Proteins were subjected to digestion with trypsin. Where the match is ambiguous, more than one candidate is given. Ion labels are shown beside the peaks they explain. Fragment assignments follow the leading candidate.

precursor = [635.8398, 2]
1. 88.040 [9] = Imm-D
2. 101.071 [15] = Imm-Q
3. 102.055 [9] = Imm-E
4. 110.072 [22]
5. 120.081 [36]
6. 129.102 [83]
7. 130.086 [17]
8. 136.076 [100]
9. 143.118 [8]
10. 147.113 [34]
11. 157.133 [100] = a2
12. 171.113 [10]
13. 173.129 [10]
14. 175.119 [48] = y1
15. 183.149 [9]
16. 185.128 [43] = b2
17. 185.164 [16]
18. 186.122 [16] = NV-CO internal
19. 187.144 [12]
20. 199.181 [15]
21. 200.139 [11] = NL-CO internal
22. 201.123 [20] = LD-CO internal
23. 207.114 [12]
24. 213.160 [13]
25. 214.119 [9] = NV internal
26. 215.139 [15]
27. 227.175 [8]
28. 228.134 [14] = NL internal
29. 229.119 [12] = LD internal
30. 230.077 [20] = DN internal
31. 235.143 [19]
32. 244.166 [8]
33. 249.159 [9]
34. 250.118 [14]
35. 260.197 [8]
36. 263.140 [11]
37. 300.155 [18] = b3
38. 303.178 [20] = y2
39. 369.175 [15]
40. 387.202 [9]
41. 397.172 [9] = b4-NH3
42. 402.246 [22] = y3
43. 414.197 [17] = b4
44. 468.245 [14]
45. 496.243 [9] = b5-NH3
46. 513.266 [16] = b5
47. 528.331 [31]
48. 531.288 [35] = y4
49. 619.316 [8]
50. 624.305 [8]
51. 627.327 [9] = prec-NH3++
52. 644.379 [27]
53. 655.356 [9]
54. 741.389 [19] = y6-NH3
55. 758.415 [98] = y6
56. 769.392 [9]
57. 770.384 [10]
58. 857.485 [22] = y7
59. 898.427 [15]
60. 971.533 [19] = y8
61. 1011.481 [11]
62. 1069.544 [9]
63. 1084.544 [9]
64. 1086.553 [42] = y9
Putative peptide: ALDNVNLEVQR, high, 99%
PTMs: none; Elemental formula: C53H91N17O19; Precursor error: -2.1 ppm; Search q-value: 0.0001; Neutral mass: 1269.665 Da; Residues whose order the peaks leave open: A1-L2, N6-L7